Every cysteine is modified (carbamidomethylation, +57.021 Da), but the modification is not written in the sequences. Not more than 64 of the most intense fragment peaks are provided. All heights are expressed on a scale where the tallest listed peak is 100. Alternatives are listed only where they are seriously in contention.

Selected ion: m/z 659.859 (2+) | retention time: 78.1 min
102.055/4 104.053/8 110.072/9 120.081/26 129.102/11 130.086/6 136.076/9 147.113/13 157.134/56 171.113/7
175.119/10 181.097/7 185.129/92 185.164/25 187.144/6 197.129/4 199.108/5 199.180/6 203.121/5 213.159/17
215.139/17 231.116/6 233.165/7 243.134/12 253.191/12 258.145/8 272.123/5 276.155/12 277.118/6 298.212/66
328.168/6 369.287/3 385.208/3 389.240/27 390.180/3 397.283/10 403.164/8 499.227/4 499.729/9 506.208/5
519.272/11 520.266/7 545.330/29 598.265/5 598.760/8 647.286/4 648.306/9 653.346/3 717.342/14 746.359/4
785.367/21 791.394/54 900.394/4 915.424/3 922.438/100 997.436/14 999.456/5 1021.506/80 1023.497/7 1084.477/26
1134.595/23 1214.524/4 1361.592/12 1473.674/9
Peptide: ALIVMMDGVLEK (prob. 99%)
Chemical formula: C58H103N13O17S2
Calculated monoisotopic mass: 1317.7036 Da
Bond coverage: 8 of 11
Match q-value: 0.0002
From protein: Cilia- and flagella-associated protein 43 (Dmel\CG17687, Q9VU57)
Residues: 1024-1035
Protein's organism: Drosophila melanogaster
Observed mass: 1317.703 Da
Stretches of unproven order: A1-L2, M6-D7, G8-V9
Matched peaks:
ion	m/z
y1	147.11
y2	276.16
y3	389.24
y5	545.33
y7	791.39
y8	922.44
y9	1021.51
y10	1134.60
b2	185.13
b3	298.21
b4	397.28
y1-H2O	129.10
y1-NH3	130.09
y2-H2O	258.15
a2	157.13
a4	369.29
int IV-CO	185.16
int VM-CO	203.12
int IV	213.16
int LE-CO	215.14
int VM	231.12
int LE	243.13
int DGV	272.12
int DGVL	385.21
int MDGV	403.16
immonium E	102.06
immonium M	104.05
Looks chimeric with: KNM[Oxidation]PMVPTLELFESPDHEGWTR/4 at m/z 658.32, with y1 175.12, b3 390.18, y5 648.31, b6 717.34, y6 785.37, y7 900.39, y9 1084.48, y12 1473.67

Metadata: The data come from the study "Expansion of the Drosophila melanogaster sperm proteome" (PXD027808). The biological source of the sample is Drosophila melanogaster. The sample: strain: w1118; material: sperm from seminal vesicles; time: 7 days old; medium: cornmeal medium. Peptides were produced with trypsin as the protease. Spectra from Q Exactive.